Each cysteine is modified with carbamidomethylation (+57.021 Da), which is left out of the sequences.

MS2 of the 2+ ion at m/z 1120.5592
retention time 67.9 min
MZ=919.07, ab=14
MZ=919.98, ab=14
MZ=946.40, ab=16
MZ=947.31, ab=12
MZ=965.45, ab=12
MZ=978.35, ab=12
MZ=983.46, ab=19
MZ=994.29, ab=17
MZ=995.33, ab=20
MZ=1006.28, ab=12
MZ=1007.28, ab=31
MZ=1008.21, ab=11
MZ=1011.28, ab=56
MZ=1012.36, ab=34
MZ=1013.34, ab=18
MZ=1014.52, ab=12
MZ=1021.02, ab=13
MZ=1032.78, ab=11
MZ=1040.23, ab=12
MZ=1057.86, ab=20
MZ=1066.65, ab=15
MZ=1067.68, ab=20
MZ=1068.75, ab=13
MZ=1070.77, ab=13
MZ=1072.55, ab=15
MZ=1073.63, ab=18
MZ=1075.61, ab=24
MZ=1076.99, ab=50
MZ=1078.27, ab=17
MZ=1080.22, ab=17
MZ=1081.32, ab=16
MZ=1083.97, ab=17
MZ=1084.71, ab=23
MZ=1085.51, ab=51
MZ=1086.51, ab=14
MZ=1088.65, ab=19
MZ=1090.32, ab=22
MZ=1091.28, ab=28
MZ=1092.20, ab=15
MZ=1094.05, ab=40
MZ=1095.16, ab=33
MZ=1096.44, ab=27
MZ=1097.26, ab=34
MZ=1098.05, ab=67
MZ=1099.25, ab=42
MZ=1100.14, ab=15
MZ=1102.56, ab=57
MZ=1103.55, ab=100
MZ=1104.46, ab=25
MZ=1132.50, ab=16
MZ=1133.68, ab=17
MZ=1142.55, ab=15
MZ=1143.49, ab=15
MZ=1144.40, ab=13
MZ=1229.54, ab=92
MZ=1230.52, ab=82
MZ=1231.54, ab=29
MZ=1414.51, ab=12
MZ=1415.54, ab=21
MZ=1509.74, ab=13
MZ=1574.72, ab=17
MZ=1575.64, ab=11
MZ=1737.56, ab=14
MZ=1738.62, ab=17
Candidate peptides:
#1 FQQVYCGQPSVEDTISILR (90%)
Modified residues: only the fixed ones; Monoisotopic mass: 2239.0943 Da; Share of listed intensity explained: 23%; Bond coverage: 5 of 18; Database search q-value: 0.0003
Peaks accounted for:
| m/z | ion |
|---|---|
| 946.40 | y8 |
| 1132.50 | y10 |
| 1229.54 | y11 |
| 1574.72 | y14 |
| 919.07 | y16(2+) |
| 1011.28 | b8 |
| 994.29 | b8-NH3 |
| 947.31 | y8 13C |
| 1012.36 | b8 13C |
| 1230.52 | y11 13C |
| 1575.64 | y14 13C |

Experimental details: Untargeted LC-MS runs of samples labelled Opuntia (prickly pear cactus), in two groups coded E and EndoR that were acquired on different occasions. Proteolysis was carried out with trypsin. MS/MS fragmentation: CID. The fragment scans are low resolution (about ±0.5 m/z).